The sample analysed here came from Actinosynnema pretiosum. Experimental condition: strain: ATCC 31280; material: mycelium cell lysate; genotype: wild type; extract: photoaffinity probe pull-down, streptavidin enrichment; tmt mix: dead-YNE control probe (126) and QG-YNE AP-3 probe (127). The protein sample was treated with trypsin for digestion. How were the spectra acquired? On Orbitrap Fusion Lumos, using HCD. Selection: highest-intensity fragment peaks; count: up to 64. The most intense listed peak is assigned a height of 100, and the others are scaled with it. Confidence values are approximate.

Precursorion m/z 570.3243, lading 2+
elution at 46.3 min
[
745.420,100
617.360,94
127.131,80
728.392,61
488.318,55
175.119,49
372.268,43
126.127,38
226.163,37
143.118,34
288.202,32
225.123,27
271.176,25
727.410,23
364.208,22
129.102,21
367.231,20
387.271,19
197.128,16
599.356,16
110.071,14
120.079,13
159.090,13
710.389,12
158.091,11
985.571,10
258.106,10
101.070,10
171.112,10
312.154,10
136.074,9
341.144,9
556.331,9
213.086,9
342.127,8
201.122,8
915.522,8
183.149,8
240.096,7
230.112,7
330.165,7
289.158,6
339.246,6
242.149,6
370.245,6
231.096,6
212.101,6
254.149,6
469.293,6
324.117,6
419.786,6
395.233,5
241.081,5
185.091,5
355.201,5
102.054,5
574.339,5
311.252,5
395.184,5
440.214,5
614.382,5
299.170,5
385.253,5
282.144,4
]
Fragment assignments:
mz,ion
101.070,Q immonium
102.054,E immonium
143.118,int(LG-CO)
158.091,y1-NH3
171.112,int(LG)
175.119,y1
197.128,a2
201.122,int(TV)
213.086,int(ET-H2O)
225.123,b2
230.112,int(QE-CO)
231.096,int(ET)
240.096,int(QE-H2O)
242.149,int(LQ)
254.149,a3
258.106,int(QE)
271.176,y2-NH3
282.144,b3
288.202,y2
299.170,int(GLQ)
312.154,int(ETV-H2O)
330.165,int(ETV)
364.208,y6-H2O²⁺
370.245,y3-NH3
387.271,y3
488.318,y4
599.356,y5-H2O
617.360,y5
727.410,y6-H2O
728.392,y6-NH3
745.420,y6
915.522,y8
Suggested sequence: (-17.03)-QLGLQETVLR
Confidence: 0.99
Monoisotopic mass: 1138.6346 Da; Error: -0.5 ppm; Matched intensity: 62%; Bonds covered: 8 of 9; Protein's organism: Actinosynnema pretiosum; Neutral mass: 1138.634 Da